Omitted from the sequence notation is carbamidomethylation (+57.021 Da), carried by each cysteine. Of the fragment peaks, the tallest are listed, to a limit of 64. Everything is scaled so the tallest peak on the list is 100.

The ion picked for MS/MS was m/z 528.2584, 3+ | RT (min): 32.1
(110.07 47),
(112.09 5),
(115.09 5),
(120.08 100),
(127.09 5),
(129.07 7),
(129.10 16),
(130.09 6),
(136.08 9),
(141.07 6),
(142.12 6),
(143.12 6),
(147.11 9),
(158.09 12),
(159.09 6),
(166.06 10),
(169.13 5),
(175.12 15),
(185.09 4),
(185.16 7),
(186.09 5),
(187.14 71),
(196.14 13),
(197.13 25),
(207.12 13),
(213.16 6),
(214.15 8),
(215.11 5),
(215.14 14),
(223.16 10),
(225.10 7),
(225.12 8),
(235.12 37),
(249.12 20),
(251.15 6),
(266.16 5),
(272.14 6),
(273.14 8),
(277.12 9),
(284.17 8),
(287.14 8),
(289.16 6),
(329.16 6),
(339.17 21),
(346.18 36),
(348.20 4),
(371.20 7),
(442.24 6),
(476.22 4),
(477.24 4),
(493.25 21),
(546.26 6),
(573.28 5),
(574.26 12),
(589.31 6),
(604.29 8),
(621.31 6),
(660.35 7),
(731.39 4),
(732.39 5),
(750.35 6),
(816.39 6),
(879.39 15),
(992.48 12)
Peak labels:
  175.12 y1 +R
  289.16 y3 +GG
  346.18 y4 +G
  493.25 y5 +F
  621.31 y6 +Q
  750.35 y7 +E
  879.39 y8 +E
  992.48 y9 +I
  158.09 y1-NH3
  215.11 y2-NH3
  272.14 y3-NH3
  329.16 y4-NH3
  476.22 y5-NH3
  604.29 y6-NH3
  225.12 b2-NH3
  339.17 b3-H2O
  573.28 b5-H2O
  574.26 b5-NH3
  287.14 b5-H2O++
  816.39 b7-NH3
  214.15 a2
  207.12 internal PH-CO
  223.16 internal HI-CO
  235.12 internal PH
  251.15 internal HI
  348.20 internal PHI
  477.24 internal PHIE
  110.07 immonium H
  112.09 immonium R-NH3
  120.08 immonium F
Leading candidate: QLDPHIEEQFGGGR
Estimated confidence: very strong, 99%
PTMs: none
Elemental formula: C68H103N21O23
Monoisotopic mass: 1581.7536 Da
Mass error: -0.1 ppm
Share of listed intensity explained: 57%
Precursor neutral mass: 1581.753 Da
Order not shown by the fragments: Q1-H5

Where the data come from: The proteins underwent trypsin digestion. Method used for fragmentation: HCD.